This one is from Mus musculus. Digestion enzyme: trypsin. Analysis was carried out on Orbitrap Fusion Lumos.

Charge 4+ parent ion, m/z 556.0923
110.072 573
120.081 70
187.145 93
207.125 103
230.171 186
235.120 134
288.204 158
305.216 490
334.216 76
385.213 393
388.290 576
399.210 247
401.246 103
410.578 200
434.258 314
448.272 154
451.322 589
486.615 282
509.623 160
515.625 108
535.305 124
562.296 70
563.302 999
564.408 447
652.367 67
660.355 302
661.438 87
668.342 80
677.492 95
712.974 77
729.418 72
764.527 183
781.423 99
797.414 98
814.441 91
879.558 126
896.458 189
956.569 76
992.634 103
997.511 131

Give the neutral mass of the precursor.
Neutral mass = 4 × (m/z − 1.00728) = 2220.340 Da.

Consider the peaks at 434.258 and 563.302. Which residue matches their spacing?
Observed 129.044, residue mass 129.043, matched to glutamate (E).

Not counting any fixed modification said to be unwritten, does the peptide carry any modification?
Yes, a TMTpro tag on the N-terminus, a TMTpro tag on K5 and a TMTpro tag on K11.

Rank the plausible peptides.
[+304.2071]-EEPHK[+304.2071]LDSLLK[+304.2071] (99%)

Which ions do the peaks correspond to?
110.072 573 imm(H)
120.081 70 ?
187.145 93 ?
207.125 103 int PH-CO
230.171 186 ?
235.120 134 int PH
288.204 158 ?
305.216 490 whole tag
334.216 76 ?
385.213 393 ?
388.290 576 ?
399.210 247 b4^2+
401.246 103 ?
410.578 200 b5^3+
434.258 314 b1
448.272 154 b6^3+
451.322 589 y1
486.615 282 b7^3+
509.623 160 ?
515.625 108 b8^3+
535.305 124 a2
562.296 70 ?
563.302 999 b2
564.408 447 y2
652.367 67 ?
660.355 302 b3
661.438 87 ?
668.342 80 ?
677.492 95 y3
712.974 77 y7^2+
729.418 72 b7^2+
764.527 183 y4
781.423 99 ?
797.414 98 b4
814.441 91 ?
879.558 126 y5
896.458 189 ?
956.569 76 ?
992.634 103 y6
997.511 131 ?

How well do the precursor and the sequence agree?
theoretical_mz=556.0898; error=+4.6 ppm.

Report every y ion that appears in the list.
y1, y2, y3, y4, y5, y6 and y7.

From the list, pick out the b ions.
b1, b2, b3, b4, b5, b6, b7 and b8.